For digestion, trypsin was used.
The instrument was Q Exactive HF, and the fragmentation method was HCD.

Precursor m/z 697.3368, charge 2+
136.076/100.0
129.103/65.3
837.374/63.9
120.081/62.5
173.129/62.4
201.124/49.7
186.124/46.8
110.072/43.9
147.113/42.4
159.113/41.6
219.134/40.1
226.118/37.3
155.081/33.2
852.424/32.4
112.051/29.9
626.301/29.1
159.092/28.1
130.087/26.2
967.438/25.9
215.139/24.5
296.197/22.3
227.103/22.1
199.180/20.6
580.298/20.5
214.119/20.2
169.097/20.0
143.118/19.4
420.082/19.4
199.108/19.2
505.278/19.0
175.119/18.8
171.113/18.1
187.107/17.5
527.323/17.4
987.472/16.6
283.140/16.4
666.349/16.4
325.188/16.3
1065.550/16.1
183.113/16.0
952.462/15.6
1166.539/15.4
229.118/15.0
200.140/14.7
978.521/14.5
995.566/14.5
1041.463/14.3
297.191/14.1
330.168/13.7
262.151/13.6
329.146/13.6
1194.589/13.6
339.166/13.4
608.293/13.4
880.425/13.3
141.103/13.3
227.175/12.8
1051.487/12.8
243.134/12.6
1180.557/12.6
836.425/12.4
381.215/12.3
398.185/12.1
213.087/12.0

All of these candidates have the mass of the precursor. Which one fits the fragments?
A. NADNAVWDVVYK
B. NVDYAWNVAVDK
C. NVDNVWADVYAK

Option: C; peptide: NVDNVWADVYAK. Matched b and y ions per candidate: 1 for A, 5 for B and 8 for C.

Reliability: high
Labelled peaks:
136.076,immonium Y
129.103,y1-H2O+
201.124,y2-NH3+
186.124,a2+
147.113,y1+
852.424,y7+
159.092,immonium W
130.087,y1-NH3+
214.119,b2+
666.349,y6+
1065.550,y9+
200.140,y2-H2O+
329.146,b3+
1180.557,y10+
381.215,y3+